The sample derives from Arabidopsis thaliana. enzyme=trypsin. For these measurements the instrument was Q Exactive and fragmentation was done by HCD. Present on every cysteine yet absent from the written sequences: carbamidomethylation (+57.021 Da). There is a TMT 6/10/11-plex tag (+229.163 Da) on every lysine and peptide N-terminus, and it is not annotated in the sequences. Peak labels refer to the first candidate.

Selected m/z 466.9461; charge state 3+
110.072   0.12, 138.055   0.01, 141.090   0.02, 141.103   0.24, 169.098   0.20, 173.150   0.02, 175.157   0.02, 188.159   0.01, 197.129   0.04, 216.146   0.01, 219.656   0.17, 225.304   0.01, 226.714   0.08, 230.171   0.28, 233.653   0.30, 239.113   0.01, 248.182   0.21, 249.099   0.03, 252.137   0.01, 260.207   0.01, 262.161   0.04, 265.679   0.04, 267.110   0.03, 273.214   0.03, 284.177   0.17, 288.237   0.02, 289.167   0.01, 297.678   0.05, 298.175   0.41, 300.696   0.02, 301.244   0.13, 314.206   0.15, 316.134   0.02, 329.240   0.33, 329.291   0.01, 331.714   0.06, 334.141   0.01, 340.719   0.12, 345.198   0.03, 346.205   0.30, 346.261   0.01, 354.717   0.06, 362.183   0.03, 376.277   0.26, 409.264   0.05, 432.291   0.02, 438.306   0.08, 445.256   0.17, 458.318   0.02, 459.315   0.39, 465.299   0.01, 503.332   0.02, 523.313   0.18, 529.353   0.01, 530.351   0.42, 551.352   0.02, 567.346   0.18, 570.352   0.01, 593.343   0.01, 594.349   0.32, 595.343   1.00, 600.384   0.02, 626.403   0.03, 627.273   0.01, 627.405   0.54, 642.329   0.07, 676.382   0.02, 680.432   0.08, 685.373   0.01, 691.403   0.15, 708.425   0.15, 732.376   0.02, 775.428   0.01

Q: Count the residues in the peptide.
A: The peptide has 8 residues.

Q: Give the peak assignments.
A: 376.277 = y1; 523.313 = y2; 262.161 = y2^2; 594.349 = y3; 297.678 = y3^2; 691.403 = y4; 346.205 = y4^2; 329.240 = b1; 233.653 = b2^2; 595.343 = b3; 298.175 = b3^2; 708.425 = b4; 354.717 = b4^2; 459.315 = y2-CH4SO; 530.351 = y3-CH4SO; 265.679 = y3-CH4SO^2; 627.405 = y4-CH4SO; 314.206 = y4-CH4SO^2; 289.167 = b3-H2O^2; 301.244 = a1; 438.306 = a2; 567.346 = a3; 680.432 = a4; 141.103 = internal PA-CO; 169.098 = internal PA; 239.113 = internal HE-CO; 249.099 = internal HE-H2O; 267.110 = internal HE; 316.134 = internal PAM(+15.99); 110.072 = immonium H; 230.171 = cleaved tag

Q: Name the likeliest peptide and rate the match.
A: VHEIPAM(+15.99)K (0.90)